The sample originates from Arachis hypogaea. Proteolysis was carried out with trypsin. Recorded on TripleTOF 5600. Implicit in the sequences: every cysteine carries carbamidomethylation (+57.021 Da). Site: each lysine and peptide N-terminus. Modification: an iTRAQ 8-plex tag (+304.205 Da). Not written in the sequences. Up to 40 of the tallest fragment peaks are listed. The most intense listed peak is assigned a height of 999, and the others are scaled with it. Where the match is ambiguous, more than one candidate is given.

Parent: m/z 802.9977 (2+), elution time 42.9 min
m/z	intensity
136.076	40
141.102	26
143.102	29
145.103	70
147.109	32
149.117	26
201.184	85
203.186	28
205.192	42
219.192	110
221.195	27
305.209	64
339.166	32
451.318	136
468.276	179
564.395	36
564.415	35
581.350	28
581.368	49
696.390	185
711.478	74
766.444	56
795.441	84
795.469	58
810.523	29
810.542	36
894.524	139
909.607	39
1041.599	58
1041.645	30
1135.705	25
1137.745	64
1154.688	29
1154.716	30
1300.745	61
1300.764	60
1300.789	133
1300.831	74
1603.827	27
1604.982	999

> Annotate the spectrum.
451.318 -> y1 +K | 564.395 -> y2 +L | 711.478 -> y3 +F | 810.542 -> y4 +V | 909.607 -> y5 +V | 468.276 -> b1 +Y | 581.368 -> b2 +L | 696.390 -> b3 +D | 795.469 -> b4 +V | 894.524 -> b5 +V | 1041.599 -> b6 +F | 1154.688 -> b7 +L | 136.076 -> imm. Y

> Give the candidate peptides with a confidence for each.
YLDVVFLK
Match probability: 0.99
Other candidates: none found

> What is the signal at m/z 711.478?
Peak m/z 711.478 -> y3: the last 3 residues (FLK), charge 1+.

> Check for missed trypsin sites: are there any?
None present.